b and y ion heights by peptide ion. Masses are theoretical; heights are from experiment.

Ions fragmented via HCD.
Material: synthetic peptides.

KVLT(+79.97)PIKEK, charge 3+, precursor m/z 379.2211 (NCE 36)
147.113 50 y1+
228.171 23 b2+
276.155 87 y2+
307.697 23 y5++
341.255 10 b3+
404.250 100 y3+
517.334 47 y4+
614.387 57 y5+

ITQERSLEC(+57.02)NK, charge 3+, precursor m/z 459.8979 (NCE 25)
215.139 6 b2+
421.186 2 y3+
453.727 1 y7++
518.248 6 y8++
550.229 1 y4+
582.277 54 y9++
632.801 100 y10++

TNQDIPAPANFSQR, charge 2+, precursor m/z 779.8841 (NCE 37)
175.119 4 y1+
216.098 21 b2+
344.156 4 b3+
390.210 2 y3+
459.183 21 b4+
537.278 2 y4+
651.321 4 y5+
819.411 16 y7+
890.448 6 y8+
987.501 100 y9+
1100.585 9 y10+
1215.612 4 y11+

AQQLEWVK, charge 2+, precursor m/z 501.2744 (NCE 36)
147.113 100 y1+
200.103 79 b2+
246.181 50 y2+
328.162 15 b3+
432.261 69 y3+
561.303 46 y4+
674.387 45 y5+
802.446 35 y6+

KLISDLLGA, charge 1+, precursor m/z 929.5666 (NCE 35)
147.076 1 y2+
242.186 29 b2+
260.160 10 y3+
355.270 80 b3+
373.245 2 y4+
442.302 31 b4+
557.329 90 b5+
575.304 1 y6+
670.413 100 b6+
688.388 2 y7+
783.497 56 b7+
840.519 10 b8+

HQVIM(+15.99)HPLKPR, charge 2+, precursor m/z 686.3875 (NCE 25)
175.119 6 y1+
266.125 97 b2+
272.172 44 y2+
365.193 38 b3+
400.267 14 y3+
478.277 14 b4+
610.404 41 y5+
617.858 100 y10++
625.313 15 b5+
747.462 25 y6+
762.372 26 b6+
894.498 21 y7+
972.508 7 b8+
1007.582 45 y8+
1100.603 31 b9+
1106.650 87 y9+
1234.709 14 y10+

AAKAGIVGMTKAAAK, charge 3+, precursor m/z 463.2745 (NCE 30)
143.081 15 b2+
147.113 100 y1+
218.150 17 y2+
244.663 5 y5++
271.176 7 b3+
289.187 10 y3+
295.187 12 y6++
342.214 20 b4+
360.224 24 y4+
360.707 10 y7++
389.218 29 y8++
399.235 15 b5+
438.752 34 y9++
488.319 22 y5+
512.319 73 b6+
523.805 41 y11++
550.318 12 b12++
559.324 68 y12++
585.837 7 b13++
589.367 41 y6+
611.388 12 b7+
621.355 7 b14++
623.371 44 y13++
658.890 10 y14++
668.409 22 b8+
720.407 17 y7+
777.429 71 y8+
876.497 24 y9+

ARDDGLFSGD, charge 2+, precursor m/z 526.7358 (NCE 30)
134.045 45 y1+
191.066 63 y2+
278.098 46 y3+
343.172 2 b3+
388.190 2 b7++
425.167 10 y4+
431.706 4 b8++
458.199 9 b4+
515.221 11 b5+
538.251 15 y5+
628.305 90 b6+
775.373 100 b7+
862.405 40 b8+
919.427 10 b9+

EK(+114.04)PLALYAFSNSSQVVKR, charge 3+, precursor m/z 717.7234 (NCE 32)
175.119 39 y1+
303.214 12 y2+
372.188 46 b2+
402.282 13 y3+
501.351 15 y4+
502.778 18 y9++
576.312 21 y10++
611.831 19 y11++
693.362 24 y12++
716.441 32 y6+
766.446 19 b6+
785.423 26 y14++
803.473 48 y7+
841.965 14 y15++
890.491 100 y16++
917.516 42 y8+
1000.546 14 b8+
1004.548 87 y9+
1151.617 85 y10+
1222.654 74 y11+
1385.717 44 y12+